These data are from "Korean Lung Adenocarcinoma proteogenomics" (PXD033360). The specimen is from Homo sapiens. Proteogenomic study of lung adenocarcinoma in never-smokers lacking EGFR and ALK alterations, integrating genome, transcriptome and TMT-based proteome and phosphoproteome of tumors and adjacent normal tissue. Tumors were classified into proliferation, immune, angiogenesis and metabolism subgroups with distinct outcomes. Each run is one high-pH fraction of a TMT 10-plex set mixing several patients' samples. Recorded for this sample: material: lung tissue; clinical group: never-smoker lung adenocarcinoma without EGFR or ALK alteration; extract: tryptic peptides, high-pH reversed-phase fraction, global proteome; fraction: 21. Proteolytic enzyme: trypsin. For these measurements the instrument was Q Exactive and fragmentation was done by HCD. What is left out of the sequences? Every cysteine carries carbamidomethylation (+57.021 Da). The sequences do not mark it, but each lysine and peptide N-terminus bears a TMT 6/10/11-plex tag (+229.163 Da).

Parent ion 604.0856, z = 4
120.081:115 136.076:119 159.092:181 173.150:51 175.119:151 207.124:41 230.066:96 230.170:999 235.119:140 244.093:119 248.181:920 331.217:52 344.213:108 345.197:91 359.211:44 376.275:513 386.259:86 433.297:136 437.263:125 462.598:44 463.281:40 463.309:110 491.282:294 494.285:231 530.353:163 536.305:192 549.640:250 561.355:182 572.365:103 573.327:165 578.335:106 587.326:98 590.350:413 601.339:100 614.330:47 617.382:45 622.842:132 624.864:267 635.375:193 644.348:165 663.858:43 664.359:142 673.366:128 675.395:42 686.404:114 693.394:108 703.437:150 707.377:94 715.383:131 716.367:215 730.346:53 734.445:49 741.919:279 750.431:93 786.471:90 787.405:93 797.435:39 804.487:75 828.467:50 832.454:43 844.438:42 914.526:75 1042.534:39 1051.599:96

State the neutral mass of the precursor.
2412.313 Da, from (m/z − 1.00728) × 4.

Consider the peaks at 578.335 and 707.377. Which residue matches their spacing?
The spacing comes out at 129.042. That corresponds to glutamate (E), residue mass 129.043.

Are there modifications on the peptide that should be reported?
No, none to report.

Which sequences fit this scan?
TPSEALWKPTHEDSK, probability 99%

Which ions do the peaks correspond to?
230.170 whole tag; 376.275 y1; 159.092 immonium W; 644.348 b4; 715.383 b5; 686.404 b8^2; 463.309 y2; 578.335 y3; 707.377 y4; 331.217 b1; 828.467 b6; 844.438 y5; 1042.534 y7